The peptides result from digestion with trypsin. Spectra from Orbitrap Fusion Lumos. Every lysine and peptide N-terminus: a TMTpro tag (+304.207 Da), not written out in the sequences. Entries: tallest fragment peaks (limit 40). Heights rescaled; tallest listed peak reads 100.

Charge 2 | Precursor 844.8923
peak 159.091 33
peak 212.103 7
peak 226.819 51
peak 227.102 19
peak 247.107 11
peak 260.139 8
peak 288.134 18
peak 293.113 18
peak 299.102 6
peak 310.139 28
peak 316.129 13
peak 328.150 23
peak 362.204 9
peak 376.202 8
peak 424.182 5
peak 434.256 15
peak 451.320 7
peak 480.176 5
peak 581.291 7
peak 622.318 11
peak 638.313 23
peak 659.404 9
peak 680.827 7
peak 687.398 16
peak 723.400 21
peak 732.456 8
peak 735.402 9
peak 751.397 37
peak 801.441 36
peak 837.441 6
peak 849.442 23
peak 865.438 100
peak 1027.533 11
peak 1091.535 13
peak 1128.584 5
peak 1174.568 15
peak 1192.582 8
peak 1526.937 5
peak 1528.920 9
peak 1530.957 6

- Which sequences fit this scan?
  EM[Oxidation]GINPETWEY, 0.99

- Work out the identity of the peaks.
    159.091 imm(W)
  212.103 NP internal
  227.102 PE internal
  260.139 TW-28 internal
  288.134 TW internal
  293.113 y2-18
  310.139 PET-18 internal
  316.129 WE internal
  328.150 PET internal
  434.256 b1
  581.291 b2
  638.313 b3
  687.398 b4-64
  723.400 a4
  751.397 b4
  801.441 b5-64
  837.441 a5
  865.438 b5
  1027.533 b7-64
  1091.535 b7
  1128.584 b8-64
  1174.568 b8-18
  1192.582 b8

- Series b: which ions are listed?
  b1, b2, b3, b4, b5, b7 and b8.

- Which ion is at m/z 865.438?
  Identity of m/z 865.438: b5 - the first 5 residues (EMGIN), charge 1+.